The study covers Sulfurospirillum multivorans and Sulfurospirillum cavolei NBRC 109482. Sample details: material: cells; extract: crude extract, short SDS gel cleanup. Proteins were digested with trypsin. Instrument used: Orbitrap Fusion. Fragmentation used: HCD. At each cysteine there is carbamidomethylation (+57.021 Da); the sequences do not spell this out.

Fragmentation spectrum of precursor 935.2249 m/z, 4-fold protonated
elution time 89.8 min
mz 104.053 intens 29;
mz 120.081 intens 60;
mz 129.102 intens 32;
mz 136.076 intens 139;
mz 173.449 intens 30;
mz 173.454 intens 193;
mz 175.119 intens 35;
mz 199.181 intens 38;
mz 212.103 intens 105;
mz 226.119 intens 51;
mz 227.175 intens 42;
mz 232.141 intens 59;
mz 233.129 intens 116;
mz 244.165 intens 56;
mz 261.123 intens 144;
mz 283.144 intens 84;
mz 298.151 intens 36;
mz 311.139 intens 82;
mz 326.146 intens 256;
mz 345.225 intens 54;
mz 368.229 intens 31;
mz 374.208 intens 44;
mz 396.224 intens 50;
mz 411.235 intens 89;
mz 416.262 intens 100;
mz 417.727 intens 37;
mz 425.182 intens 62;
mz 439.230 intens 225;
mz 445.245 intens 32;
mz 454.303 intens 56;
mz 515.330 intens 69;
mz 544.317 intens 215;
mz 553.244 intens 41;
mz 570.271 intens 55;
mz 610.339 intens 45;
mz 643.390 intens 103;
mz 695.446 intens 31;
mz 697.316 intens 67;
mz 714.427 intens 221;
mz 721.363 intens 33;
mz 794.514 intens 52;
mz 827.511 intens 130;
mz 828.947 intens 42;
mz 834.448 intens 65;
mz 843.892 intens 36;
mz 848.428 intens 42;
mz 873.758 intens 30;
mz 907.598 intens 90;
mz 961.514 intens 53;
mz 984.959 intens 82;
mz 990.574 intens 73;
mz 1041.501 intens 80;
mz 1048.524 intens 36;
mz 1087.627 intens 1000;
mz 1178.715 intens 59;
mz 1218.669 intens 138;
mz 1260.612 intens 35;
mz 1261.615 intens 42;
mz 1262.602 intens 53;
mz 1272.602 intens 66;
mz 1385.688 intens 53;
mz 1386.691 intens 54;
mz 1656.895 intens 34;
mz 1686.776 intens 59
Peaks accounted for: y(1) +R = 175.119 | y(2) +G = 232.141 | y(3) +I = 345.225 | y(4) +A = 416.262 | y(5) +V = 515.330 | y(6) +Q = 643.390 | y(7) +A = 714.427 | y(8) +I = 827.511 | y(9) +Y = 990.574 | y(10) +P = 1087.627 | y(10)++ = 544.317 | y(11) +M = 1218.669 | y(15) = 1656.895 | y(15)++ = 828.947 | b(2) +YF = 311.139 | b(3) +N = 425.182 | b(12) = 1272.602 | b(13) +I = 1385.688 | b(16) +GED = 1686.776 | b(16)++ = 843.892 | b(19)++ +PQG = 984.959 | b(20)++ +I = 1041.501 | b(24)++ = 1260.612 | a(2) = 283.144 | LI-CO internal = 199.181 | NP internal = 212.103 | PQ internal = 226.119 | LI internal = 227.175 | PY-CO internal = 233.129 | PY internal = 261.123 | PNN internal = 326.146 | PYI internal = 374.208 | PQGI internal = 396.224 | IPNN internal = 439.230 | PYIA internal = 445.245 | PNNLM internal = 570.271 | Imm-M = 104.053 | Imm-F = 120.081 | Imm-Y = 136.076 | b(13) 13C = 1386.691
Ranked matches: {"YFNPVGAHESGLIGEDPQGIPNNLMPYIAQVAIGR": "99%"}
Elemental formula: C168H257N45O50S
Precursor mass error: +0.9 ppm
Matched intensity: 77%
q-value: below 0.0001
Organism: Sulfurospirillum multivorans
Neutral mass: 3736.870 Da